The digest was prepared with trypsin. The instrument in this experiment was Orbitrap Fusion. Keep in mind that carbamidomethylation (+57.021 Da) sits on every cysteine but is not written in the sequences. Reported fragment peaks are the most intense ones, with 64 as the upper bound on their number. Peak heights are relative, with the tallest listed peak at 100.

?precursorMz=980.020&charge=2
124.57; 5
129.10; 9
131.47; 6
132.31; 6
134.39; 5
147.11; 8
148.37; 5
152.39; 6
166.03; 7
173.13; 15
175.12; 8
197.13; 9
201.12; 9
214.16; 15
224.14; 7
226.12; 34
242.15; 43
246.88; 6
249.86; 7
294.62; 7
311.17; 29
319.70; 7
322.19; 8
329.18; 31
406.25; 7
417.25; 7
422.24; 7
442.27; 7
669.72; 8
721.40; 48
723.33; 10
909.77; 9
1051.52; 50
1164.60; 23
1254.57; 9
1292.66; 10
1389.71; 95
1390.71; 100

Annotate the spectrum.
175.12: y1+ +R, 322.19: y2+ +F, 721.40: y6+, 1051.52: y10+, 1164.60: y11+ +L, 1292.66: y12+ +Q, 1389.71: y13+ +P, 242.15: b2+ +QL, 329.18: b3+ +S, 442.27: b4+ +L, 224.14: b2-H2O+, 311.17: b3-H2O+, 214.16: a2+, 173.13: LS-CO internal, 201.12: LS internal, 226.12: QP internal, 1390.71: y13+ isotope

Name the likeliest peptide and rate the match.
QLSLQPQLGSADLNATFR [0.99]

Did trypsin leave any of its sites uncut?
Count: 0.

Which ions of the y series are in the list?
y1, y2, y6, y10, y11, y12 and y13.

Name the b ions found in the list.
b2, b3 and b4.

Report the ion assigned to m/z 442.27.
The peak at m/z 442.27 comes from b4+, that is, the first 4 residues (QLSL), charge 1+.